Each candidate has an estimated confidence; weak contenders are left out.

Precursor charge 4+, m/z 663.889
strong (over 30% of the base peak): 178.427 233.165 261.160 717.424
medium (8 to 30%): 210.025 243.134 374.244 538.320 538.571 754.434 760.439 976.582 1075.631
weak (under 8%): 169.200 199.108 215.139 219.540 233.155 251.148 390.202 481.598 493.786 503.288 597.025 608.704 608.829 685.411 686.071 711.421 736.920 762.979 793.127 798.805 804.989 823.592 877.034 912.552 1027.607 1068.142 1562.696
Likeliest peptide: LFLEPTQADIALLKLSRPAVITDK (confidence 90%)
Monoisotopic mass: 2651.5262 Da
Matched intensity: 60%
Backbone bonds with an ion: 8 of 23
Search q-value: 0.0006
Protein match: Apolipoprotein(a) (LPA, P08519)
Measured neutral mass: 2651.527 Da
Residues whose order the peaks leave open: L1-F2, P5-T6, D9-I10, A11-L15, S16-K24
Interpreted peaks:
493.786 y9(2+)
762.979 y14(2+)
877.034 y16(2+)
912.552 y17(2+)
608.704 y17(3+)
976.582 y18(2+)
1075.631 y20(2+)
717.424 y20(3+)
760.439 y21(3+)
261.160 b2
374.244 b3
503.288 b4
233.165 a2
199.108 PT internal
215.139 IT internal
243.134 LE internal
390.202 FLE internal

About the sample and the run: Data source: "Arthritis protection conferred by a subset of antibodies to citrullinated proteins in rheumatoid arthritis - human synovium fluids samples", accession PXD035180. Sample: Homo sapiens. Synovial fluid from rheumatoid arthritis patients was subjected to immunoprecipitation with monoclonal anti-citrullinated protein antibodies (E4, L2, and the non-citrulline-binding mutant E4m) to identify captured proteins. Recorded for this sample: material: synovial fluid, immunoprecipitated; clinical group: rheumatoid arthritis. Proteins were cut into peptides with trypsin. Acquisition details: instrument Orbitrap Fusion Lumos, fragmentation HCD.